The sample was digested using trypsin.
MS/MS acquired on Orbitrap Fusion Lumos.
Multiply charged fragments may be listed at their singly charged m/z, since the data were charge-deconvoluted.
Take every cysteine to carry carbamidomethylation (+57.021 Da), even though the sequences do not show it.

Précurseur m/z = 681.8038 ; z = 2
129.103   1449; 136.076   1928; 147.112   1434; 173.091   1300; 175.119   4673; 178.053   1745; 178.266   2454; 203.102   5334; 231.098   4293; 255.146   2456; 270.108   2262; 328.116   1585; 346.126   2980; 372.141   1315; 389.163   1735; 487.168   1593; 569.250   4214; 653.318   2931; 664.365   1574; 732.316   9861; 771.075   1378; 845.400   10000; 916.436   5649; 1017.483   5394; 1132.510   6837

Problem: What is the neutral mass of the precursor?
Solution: Applying (m/z − 1.00728) × 2 yields 1361.593 Da.

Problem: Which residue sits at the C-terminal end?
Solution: The residue is arginine (R).

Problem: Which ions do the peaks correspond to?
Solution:
136.076  immonium Y
173.091  AT internal
175.119  y1
203.102  a2
231.098  b2
328.116  b3-H2O
346.126  b3
389.163  y3-NH3
487.168  YYC internal
569.250  y4
732.316  y5
1017.483  y8
1132.510  y9

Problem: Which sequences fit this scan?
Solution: TEDIATYYCAR (confidence 99%)

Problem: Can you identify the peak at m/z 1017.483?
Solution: m/z 1017.483 represents y8, namely the last 8 residues (IATYYCAR), charge 1+.